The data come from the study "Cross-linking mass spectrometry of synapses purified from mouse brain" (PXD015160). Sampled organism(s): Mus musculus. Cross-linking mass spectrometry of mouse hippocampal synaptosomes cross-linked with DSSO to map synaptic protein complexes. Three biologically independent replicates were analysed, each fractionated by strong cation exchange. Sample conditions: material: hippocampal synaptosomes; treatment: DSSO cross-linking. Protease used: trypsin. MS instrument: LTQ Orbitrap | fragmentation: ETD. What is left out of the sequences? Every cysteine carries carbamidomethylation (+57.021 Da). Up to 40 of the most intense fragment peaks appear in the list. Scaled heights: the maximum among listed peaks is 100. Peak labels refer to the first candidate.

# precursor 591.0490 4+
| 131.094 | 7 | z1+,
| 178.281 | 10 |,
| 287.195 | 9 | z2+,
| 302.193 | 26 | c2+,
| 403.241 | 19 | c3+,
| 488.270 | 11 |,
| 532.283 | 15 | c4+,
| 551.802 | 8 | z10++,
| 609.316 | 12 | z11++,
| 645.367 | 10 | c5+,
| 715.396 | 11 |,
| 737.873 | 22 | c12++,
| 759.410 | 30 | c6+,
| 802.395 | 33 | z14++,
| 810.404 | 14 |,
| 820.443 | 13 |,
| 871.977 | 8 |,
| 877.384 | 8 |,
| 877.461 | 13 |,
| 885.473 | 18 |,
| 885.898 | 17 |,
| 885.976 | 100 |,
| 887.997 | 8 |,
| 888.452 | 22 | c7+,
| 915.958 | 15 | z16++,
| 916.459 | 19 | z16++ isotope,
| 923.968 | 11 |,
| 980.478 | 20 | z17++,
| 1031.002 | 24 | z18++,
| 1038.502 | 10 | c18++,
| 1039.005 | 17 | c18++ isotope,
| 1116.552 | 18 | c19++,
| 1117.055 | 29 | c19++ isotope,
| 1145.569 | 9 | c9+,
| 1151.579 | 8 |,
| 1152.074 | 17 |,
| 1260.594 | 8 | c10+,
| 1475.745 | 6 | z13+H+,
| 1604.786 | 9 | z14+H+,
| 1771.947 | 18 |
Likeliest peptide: QRTELNEAWDTLQGLTSDRK (prob. 99%)
Chemical formula: C99H161N31O36 | Calculated monoisotopic mass: 2360.1721 Da | Bond coverage: 11 of 19 | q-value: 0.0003 | Source protein: Spectrin alpha chain, erythrocytic 1 (Spta1, P08032) | Organism: Mus musculus | Observed mass: 2360.167 Da